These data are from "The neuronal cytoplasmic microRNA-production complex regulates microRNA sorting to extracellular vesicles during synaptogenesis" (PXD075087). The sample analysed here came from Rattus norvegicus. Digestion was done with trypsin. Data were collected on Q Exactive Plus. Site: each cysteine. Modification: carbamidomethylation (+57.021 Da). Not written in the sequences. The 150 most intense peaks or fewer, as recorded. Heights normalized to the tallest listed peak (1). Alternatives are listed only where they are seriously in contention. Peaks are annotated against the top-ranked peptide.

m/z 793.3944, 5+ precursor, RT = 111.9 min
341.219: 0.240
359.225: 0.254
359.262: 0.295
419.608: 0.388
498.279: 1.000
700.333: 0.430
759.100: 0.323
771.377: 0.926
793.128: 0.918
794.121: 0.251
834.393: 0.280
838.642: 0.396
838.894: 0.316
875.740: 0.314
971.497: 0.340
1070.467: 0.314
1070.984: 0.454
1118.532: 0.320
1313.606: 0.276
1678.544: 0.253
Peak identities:
y_4+: 498.279
y_6+ +SD: 700.333
y_7+ +A: 771.377
y_9+ +SL: 971.497
int. LLN: 341.219
First choice: ATLLNVPDLSDSIHSANASERDDISEIQSLASDHSVR (confidence 0.60)